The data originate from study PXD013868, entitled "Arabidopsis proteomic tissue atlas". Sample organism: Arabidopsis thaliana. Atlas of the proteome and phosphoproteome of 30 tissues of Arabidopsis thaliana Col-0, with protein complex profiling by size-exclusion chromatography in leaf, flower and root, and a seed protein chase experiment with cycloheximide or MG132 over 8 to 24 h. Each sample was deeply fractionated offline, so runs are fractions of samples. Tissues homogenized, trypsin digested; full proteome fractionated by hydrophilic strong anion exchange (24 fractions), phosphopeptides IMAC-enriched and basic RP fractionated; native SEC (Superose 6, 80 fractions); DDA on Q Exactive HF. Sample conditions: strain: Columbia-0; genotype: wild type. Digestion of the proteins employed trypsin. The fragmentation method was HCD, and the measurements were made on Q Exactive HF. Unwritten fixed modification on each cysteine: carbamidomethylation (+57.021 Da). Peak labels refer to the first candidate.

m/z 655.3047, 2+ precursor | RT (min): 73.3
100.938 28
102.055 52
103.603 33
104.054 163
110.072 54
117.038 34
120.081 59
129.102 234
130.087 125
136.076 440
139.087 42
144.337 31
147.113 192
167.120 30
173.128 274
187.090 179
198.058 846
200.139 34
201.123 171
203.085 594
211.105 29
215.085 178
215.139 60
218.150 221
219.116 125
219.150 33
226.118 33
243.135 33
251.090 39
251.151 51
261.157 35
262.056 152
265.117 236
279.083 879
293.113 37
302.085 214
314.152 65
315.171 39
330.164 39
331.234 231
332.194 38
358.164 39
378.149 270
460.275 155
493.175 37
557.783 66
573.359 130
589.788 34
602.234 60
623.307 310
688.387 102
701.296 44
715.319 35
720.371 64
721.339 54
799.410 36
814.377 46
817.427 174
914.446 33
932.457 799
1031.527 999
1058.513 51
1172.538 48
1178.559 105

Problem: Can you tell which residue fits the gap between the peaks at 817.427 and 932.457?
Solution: The gap comes to 115.030. The residue that fits is aspartate (D), residue mass 115.027.

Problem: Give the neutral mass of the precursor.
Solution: Result 1308.595 Da; calc: (m/z − 1.00728) × 2.

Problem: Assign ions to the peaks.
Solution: 147.113 y1 +K | 218.150 y2 +A | 331.234 y3 +L | 460.275 y4 +E | 573.359 y5 +L | 688.387 y6 +D | 817.427 y7 +E | 932.457 y8 +D | 1031.527 y9 +V | 1178.559 y10 +M(ox) | 589.788 y10^2+ | 279.083 b2 +MM(ox) | 378.149 b3 +V | 493.175 b4 +D | 129.102 y1-H2O | 130.087 y1-NH3 | 200.139 y2-H2O | 201.123 y2-NH3 | 799.410 y7-H2O | 914.446 y8-H2O | 557.783 y10-CH4SO^2+ | 215.085 b2-CH4SO | 314.152 b3-CH4SO | 251.090 a2 | 623.307 p-CH4SO^2+ | 215.139 int(LE-CO) | 243.135 int(LE) | 102.055 imm E | 104.054 imm M

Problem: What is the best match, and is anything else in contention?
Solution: MM(ox)VDEDLELAK
Posterior probability: 0.99

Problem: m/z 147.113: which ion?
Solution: That's y1 at m/z 147.113, in other words the last residue (K), charge 1+.